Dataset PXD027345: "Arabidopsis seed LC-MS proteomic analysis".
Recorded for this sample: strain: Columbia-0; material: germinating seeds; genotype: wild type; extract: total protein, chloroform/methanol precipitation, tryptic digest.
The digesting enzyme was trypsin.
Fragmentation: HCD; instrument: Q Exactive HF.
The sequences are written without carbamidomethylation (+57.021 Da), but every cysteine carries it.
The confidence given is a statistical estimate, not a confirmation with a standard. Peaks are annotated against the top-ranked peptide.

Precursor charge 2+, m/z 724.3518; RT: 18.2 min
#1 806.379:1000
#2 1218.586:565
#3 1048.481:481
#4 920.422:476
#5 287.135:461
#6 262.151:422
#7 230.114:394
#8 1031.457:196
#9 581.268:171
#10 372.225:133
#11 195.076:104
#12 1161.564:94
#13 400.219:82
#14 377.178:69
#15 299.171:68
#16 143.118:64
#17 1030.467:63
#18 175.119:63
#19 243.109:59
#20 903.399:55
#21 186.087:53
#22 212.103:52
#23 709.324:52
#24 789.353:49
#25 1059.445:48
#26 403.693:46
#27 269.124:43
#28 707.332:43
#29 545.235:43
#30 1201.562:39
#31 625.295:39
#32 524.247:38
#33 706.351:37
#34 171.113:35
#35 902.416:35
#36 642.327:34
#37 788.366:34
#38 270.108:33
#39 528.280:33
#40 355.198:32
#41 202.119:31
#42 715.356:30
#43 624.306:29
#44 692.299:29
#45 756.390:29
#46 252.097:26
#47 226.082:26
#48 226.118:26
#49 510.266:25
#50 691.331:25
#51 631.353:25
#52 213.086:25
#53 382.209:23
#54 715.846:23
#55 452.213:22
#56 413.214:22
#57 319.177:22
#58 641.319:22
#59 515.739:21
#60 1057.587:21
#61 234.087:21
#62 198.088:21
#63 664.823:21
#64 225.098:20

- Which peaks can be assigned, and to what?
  [(175.119, "y1"), (262.151, "y2"), (377.178, "y3"), (524.247, "y4"), (581.268, "y5"), (709.324, "y6"), (806.379, "y7"), (403.693, "y7++"), (920.422, "y8"), (1048.481, "y9"), (1161.564, "y10"), (1218.586, "y11"), (230.114, "b2"), (287.135, "b3"), (400.219, "b4"), (528.280, "b5"), (642.327, "b6"), (692.299, "y6-NH3"), (788.366, "y7-H2O"), (789.353, "y7-NH3"), (902.416, "y8-H2O"), (903.399, "y8-NH3"), (1030.467, "y9-H2O"), (1031.457, "y9-NH3"), (515.739, "y9-H2O++"), (1201.562, "y11-NH3"), (664.823, "y12-H2O++"), (212.103, "b2-H2O"), (213.086, "b2-NH3"), (269.124, "b3-H2O"), (270.108, "b3-NH3"), (382.209, "b4-H2O"), (510.266, "b5-H2O"), (624.306, "b6-H2O"), (625.295, "b6-NH3"), (202.119, "a2"), (372.225, "a4"), (143.118, "int GI-CO"), (171.113, "int GI"), (186.087, "int QG"), (226.118, "int PQ"), (243.109, "int QN"), (299.171, "int QGI"), (413.214, "int GIQN"), (545.235, "int PQGFD")]

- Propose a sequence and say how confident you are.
  TQGIQNPQGFDSR
Conf.: 99%
Alternative assignments: n/a

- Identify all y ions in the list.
  y1, y2, y3, y4, y5, y6, y7, y8, y9, y10 and y11.